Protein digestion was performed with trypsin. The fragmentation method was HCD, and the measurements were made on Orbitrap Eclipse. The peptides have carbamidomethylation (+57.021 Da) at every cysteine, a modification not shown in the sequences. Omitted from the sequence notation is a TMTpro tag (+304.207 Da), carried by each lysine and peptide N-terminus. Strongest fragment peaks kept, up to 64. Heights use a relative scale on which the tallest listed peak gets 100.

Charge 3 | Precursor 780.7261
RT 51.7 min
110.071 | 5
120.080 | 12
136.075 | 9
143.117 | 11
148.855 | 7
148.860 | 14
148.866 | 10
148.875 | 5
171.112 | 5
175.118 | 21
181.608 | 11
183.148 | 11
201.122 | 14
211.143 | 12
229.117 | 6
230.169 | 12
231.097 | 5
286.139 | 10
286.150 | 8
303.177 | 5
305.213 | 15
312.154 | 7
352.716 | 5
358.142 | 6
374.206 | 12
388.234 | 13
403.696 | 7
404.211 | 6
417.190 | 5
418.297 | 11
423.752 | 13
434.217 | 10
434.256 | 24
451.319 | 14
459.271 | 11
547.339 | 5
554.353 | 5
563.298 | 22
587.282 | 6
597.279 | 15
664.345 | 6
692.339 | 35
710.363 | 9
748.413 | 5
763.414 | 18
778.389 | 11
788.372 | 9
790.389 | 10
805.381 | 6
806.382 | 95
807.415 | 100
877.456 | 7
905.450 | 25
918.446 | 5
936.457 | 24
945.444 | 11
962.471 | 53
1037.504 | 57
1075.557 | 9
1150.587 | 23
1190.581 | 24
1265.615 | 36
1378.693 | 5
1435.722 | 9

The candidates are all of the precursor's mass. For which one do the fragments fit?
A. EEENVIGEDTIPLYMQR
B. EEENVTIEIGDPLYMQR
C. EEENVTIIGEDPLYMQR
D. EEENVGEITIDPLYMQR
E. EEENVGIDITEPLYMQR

Option E. Matched b and y ions by option: 15 for A, 13 for B, 13 for C, 15 for D and 21 for E.

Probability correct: 99%
Assigned peaks: 807.415 (y6) | 806.382 (b4) | 1037.504 (y8) | 962.471 (b6) | 1265.615 (y10) | 692.339 (b3) | 905.450 (b5) | 1190.581 (b8) | 434.256 (b1) | 936.457 (y7) | 1150.587 (y9) | 563.298 (b2) | 175.118 (y1) | 305.213 (intact tag) | 597.279 (y4) | 201.122 (internal-ID-CO) | 374.206 (internal-PLY) | 211.143 (internal-PL) | 143.117 (internal-GI-CO) | 945.444 (b6-NH3) | 778.389 (a4) | 183.148 (internal-PL-CO) | 434.217 (y3) | 286.139 (internal-GID) | 790.389 (y6-NH3) | 136.075 (imm(Y)) | 788.372 (b4-H2O) | 1075.557 (b7) | 710.363 (y5) | 1435.722 (y12) | 286.150 (y2-NH3) | 877.456 (a5) | 664.345 (a3) | 404.211 (y6^2) | 229.117 (internal-ID) | 171.112 (internal-GI) | 303.177 (y2) | 1378.693 (y11) | 417.190 (y3-NH3) | 918.446 (y7-H2O) | 231.097 (internal-TE)